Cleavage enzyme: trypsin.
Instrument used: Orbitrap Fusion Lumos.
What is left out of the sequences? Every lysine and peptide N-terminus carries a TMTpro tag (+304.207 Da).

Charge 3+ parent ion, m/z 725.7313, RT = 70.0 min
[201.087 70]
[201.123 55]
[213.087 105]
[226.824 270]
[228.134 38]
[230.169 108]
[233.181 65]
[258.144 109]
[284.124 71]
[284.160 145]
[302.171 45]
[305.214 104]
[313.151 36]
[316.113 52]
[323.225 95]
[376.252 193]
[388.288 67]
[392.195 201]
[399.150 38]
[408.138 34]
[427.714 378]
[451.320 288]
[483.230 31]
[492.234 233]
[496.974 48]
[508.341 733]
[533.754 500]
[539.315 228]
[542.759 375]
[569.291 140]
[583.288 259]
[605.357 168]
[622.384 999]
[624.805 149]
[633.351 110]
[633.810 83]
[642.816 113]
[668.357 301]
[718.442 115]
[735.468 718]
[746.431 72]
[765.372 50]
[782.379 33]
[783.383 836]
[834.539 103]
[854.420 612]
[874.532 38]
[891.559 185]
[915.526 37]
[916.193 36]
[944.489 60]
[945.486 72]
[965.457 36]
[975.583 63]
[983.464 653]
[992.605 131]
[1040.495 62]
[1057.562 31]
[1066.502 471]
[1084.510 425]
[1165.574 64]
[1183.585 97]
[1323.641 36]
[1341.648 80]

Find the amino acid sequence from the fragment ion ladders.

Converting the precursor at m/z 725.7313 (3+) to neutral mass gives 2174.172 Da.

Reading from the C-terminal end, the y series starts at water plus a proton (19.018):
y1 451.320: +432.302 = K(+304.21)
y2 508.341: +57.021 = G
y3 622.384: +114.043 = N
y4 735.468: +113.084 = L/I
y5 834.539: +99.071 = V
y6 891.559: +57.020 = G
y7 992.605: +101.046 = T
From the final y ion to the whole peptide (MH+): 1182.57 = a gap, left open

Stepping through the b ions from the N-terminus, beginning from a proton (1.007):
b1 376.252: +375.245 = A with the terminal +304.21
b2 539.315: +163.063 = Y
b3 668.357: +129.042 = E
b4 783.383: +115.026 = D
b5 854.420: +71.037 = A
b6 983.464: +129.044 = E
b7 1084.510: +101.046 = T
b8 1183.585: +99.075 = V
b10 1341.648: +158.063 = a gap consistent with A + S, or G + T

Result: AYEDAETVTGVINGK, 2174.172 Da (calculated). The ladders do not distinguish L from I.

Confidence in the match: very high, 99%
Matched peaks: 622.38 (y3) | 783.38 (b4) | 508.34 (y2) | 735.47 (y4) | 983.46 (b6) | 854.42 (b5) | 1066.50 (b7-H2O) | 1084.51 (b7) | 668.36 (b3) | 451.32 (y1) | 539.32 (b2) | 376.25 (b1) | 891.56 (y6) | 605.36 (y3-NH3) | 284.16 (TVT-H2O internal) | 992.61 (y7) | 718.44 (y4-NH3) | 258.14 (VTG internal) | 305.21 (whole tag) | 834.54 (y5) | 1183.59 (b8) | 1341.65 (b10) | 201.09 (AE internal) | 1165.57 (b8-H2O) | 975.58 (y7-NH3) | 201.12 (TV internal) | 316.11 (EDA internal) | 765.37 (b4-H2O) | 302.17 (TVT internal) | 228.13 (IN internal) | 874.53 (y6-NH3) | 1323.64 (b10-H2O) | 965.46 (b6-H2O) | 408.14 (YED internal)